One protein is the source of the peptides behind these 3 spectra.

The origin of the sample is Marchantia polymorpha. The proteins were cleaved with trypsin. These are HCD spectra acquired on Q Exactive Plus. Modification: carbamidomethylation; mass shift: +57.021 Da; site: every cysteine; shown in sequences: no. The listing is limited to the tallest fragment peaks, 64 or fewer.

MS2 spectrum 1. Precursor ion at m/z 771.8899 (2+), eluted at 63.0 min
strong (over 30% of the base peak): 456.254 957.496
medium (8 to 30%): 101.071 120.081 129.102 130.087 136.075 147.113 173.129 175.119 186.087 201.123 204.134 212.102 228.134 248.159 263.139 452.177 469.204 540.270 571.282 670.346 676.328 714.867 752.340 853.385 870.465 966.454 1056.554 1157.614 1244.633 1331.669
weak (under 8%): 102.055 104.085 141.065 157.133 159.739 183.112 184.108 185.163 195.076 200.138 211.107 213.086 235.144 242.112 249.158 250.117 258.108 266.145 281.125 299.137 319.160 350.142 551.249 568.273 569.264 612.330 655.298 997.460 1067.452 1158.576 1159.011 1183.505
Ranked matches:
1) NPSSTVSSLVDPSPR | very high, 99%
Peak identities:
173.129: internal TV-CO
175.119: y1
183.112: internal TV-H2O
184.108: a2
195.076: b2-NH3
201.123: internal TV
212.102: b2
213.086: internal DP
281.125: b3-H2O
299.137: b3
456.254: y4
469.204: b5-H2O
568.273: b6-H2O
569.264: b6-NH3
571.282: y5
655.298: b7-H2O
670.346: y6
714.867: y14^2
870.465: y8
957.496: y9
1056.554: y10
1157.614: y11
1244.633: y12
1331.669: y13

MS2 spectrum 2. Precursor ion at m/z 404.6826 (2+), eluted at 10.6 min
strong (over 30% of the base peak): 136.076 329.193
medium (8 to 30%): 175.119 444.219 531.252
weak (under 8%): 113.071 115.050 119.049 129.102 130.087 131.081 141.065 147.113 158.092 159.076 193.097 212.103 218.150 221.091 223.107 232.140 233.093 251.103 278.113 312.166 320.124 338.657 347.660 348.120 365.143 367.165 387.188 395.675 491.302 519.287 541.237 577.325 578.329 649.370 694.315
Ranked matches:
1) GGYSDPGR | very high, 99%
Peak identities:
115.050: b2
136.076: immonium Y
158.092: y1-NH3
175.119: y1
193.097: internal GY-CO
221.091: internal GY
223.107: internal YS-CO
232.140: y2
233.093: internal YS-H2O
251.103: internal YS
278.113: b3
312.166: y3-NH3
329.193: y3
338.657: y6-H2O^2
347.660: y6^2
365.143: b4
367.165: y7-H2O^2
395.675: precursor-H2O^2
444.219: y4
531.252: y5
694.315: y6

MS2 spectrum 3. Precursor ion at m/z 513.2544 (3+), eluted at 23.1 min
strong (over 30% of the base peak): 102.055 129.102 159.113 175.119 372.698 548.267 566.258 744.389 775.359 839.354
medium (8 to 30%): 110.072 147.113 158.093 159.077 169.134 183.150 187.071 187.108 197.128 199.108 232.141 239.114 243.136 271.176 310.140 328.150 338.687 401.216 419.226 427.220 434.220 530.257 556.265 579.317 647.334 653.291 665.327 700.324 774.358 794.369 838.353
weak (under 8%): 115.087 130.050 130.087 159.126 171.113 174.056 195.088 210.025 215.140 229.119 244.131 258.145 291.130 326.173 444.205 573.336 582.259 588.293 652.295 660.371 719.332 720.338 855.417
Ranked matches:
1) THPTEVEPVEGSQK | very high, 99%
Peak identities:
102.055: immonium E
110.072: immonium H
129.102: y1-H2O
130.087: y1-NH3
147.113: y1
239.114: b2
258.145: y2-NH3
310.140: internal PTE-H2O
326.173: internal VEP
328.150: internal PTE
372.698: y7^2
401.216: y4-H2O
419.226: y4
427.220: internal PTEV
530.257: y5-H2O
548.267: y5
556.265: internal PTEVE
566.258: b5
647.334: y6
665.327: b6
744.389: y7
794.369: b7
855.417: y8-H2O

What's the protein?
Uncharacterized protein (AXG93_2584s1480, A0A176VGN8).

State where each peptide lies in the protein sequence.
GGYSDPGR (473-480), THPTEVEPVEGSQK (743-756), NPSSTVSSLVDPSPR (917-931).

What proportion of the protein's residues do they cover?
37 of 1089 residues (3%).